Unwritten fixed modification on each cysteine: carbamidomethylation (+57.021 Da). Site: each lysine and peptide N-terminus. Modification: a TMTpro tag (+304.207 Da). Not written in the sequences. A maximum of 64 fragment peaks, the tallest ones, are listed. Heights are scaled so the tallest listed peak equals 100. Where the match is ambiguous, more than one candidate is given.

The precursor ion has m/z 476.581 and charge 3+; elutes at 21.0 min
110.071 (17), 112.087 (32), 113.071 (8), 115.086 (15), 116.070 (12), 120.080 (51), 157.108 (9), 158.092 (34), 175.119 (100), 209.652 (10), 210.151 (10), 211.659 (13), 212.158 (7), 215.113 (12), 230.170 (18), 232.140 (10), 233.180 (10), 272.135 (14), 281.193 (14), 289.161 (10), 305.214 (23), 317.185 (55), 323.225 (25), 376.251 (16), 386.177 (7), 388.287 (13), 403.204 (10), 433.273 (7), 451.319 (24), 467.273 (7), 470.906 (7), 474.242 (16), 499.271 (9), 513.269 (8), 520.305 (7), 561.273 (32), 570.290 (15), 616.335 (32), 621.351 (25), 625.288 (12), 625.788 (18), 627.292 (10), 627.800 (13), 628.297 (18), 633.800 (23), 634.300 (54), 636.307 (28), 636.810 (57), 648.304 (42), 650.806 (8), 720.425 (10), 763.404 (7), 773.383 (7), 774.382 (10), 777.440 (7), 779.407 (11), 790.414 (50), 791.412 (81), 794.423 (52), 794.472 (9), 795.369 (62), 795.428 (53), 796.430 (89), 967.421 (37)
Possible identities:
* RGDFSSANNR (very high, 99%)
Mods: only the fixed ones
Calculated mass: 1426.7238 Da
Cleavages seen: 8 of 9
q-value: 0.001
Protein match: Fibrinogen alpha chain (FGA, P02671)
Position in protein: 114-123
Measured neutral mass: 1426.721 Da
Cleavage: one end was not made by the enzyme
Labelled peaks: y1 at 175.119, y7 at 795.369, b3++ at 317.185, immonium F at 120.080, y6 at 648.304, y9 at 967.421, y1-NH3 at 158.092, immonium R-NH3 at 112.087, b3-NH3 at 616.335, y5 at 561.273, tag ion at 305.214, y4 at 474.242, b8++ at 570.290, y2-NH3 at 272.135, y2 at 289.161, y3 at 403.204, y1-H2O at 157.108, b7++ at 513.269, parent-NH3+++ at 470.906, b4-NH3 at 763.404, y3-NH3 at 386.177

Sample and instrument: Source organism: Homo sapiens. Cleaved with trypsin. Measured on Orbitrap Exploris 480 (HCD).